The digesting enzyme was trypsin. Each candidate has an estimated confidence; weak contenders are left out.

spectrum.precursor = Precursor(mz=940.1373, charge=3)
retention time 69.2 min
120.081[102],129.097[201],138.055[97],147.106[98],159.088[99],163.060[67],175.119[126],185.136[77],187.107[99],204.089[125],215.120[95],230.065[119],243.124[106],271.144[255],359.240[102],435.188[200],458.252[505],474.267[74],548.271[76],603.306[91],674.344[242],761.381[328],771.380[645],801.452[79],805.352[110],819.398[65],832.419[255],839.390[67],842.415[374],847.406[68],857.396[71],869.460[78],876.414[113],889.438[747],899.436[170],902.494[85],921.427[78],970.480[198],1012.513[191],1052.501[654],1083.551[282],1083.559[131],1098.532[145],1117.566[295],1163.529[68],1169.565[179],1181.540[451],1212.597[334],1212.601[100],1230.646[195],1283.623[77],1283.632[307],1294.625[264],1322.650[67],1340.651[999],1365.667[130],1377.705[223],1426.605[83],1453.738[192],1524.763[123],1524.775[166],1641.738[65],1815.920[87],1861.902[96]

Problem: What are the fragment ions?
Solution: 175.119 y1 +R, 359.240 y3 +IA, 474.267 y4 +D, 603.306 y5 +E, 674.344 y6 +A, 761.381 y7 +S, 832.419 y8 +A, 889.438 y9 +G, 1052.501 y10 +Y, 1181.540 y11 +E, 1294.625 y12 +L, 1365.667 y13 +A, 1098.532 y21^2, 899.436 b9, 1012.513 b10 +I, 1083.551 b11 +A, 1212.597 b12 +E, 1283.632 b13 +A, 1340.651 b14 +G, 1453.738 b15 +L, 1524.775 b16 +A, 1163.529 y11-H2O, 1322.650 b14-H2O

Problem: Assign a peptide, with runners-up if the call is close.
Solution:
* IIGPNAGEM[Oxidation]IAEAGLALEYGASAEDIAR 0.95
* IIGP[Oxidation]NAGEMIAEAGLALEYGASAEDIAR 0.05